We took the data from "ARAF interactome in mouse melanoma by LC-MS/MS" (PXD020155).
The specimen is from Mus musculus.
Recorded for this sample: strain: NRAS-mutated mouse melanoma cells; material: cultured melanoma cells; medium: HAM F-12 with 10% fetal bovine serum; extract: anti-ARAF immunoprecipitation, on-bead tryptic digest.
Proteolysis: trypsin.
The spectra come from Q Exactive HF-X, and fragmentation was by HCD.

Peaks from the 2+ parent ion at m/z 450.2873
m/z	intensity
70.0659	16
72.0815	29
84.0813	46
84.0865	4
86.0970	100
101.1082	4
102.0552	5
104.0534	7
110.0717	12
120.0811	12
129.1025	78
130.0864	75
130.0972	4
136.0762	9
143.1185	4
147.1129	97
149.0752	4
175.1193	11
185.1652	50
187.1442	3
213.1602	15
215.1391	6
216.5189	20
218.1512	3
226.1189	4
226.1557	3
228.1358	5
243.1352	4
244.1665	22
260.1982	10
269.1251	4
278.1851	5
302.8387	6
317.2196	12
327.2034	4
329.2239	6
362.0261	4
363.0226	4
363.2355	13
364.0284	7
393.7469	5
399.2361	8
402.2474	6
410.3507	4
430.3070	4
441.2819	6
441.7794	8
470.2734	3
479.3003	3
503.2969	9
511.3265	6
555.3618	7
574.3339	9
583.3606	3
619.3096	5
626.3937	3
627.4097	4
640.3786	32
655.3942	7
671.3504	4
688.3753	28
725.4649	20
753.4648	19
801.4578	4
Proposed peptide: IERAIGLK (confidence 99%)
Mods: none
Chemical formula: C40H74N12O11
Calculated mass: 898.5600 Da
Cleavages seen: 7 of 7
Observed mass: 898.560 Da
Stretches of unproven order: none
Fragment assignments:
m/z 84.08: Imm-K-NH3
m/z 86.10: Imm-L/I
m/z 101.11: Imm-K
m/z 102.06: Imm-E
m/z 129.10: y1-H2O
m/z 130.09: y1-NH3
m/z 147.11: y1
m/z 215.14: a2
m/z 243.14: b2
m/z 260.20: y2
m/z 317.22: y3
m/z 329.22: y6^2
m/z 393.75: y7^2
m/z 399.24: b3
m/z 430.31: y4
m/z 441.28: parent-H2O^2
m/z 441.78: parent-NH3^2
m/z 470.27: b4
m/z 555.36: a5
m/z 583.36: b5
m/z 640.38: b6
m/z 725.46: a7
m/z 753.46: b7
Probably co-isolated: VLNATVQR, 2+, precursor 450.77. Ions: y1 175.12, b2 213.16, b3 327.20, y3 402.25, y4 503.30, y5 574.33, y6 688.38, y7 801.46